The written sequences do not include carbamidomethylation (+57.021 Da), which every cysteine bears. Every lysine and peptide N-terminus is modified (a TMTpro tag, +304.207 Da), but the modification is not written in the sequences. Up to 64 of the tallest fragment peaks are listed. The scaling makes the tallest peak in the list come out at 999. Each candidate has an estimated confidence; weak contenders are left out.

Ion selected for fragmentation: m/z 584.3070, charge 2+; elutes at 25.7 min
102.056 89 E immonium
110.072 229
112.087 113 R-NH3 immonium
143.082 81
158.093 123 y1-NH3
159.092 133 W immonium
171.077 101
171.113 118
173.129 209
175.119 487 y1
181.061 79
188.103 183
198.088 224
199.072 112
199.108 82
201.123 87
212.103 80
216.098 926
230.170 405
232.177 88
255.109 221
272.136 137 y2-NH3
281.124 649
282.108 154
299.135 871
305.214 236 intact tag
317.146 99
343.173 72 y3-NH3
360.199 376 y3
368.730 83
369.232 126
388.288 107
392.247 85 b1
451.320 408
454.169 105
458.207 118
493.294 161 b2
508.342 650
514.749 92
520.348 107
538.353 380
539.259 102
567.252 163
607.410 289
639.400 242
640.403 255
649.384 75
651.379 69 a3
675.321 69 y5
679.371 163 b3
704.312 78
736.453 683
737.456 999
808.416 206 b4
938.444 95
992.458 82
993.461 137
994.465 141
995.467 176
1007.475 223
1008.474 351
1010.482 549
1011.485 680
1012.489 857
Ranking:
1. STWEANR (prob. 90%)
Modified residues: only the fixed ones
Elemental formula: C44[13C]7H79N13[15N]2O16
Calculated monoisotopic mass: 1166.6005 Da
Bonds covered: 5 of 6
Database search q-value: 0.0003
Measured neutral mass: 1166.599 Da
Order not fixed by the main ion series: A5-N6

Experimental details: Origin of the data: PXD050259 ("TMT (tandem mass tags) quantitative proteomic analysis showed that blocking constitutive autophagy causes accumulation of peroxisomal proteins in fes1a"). This sample is of Arabidopsis thaliana origin. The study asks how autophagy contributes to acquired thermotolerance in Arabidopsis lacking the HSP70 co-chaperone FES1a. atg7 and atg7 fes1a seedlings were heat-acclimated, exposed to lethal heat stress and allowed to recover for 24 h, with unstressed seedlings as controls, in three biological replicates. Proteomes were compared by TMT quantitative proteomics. Digestion protease: trypsin. Mass spectrometer: Q Exactive HF. Fragmentation method: HCD.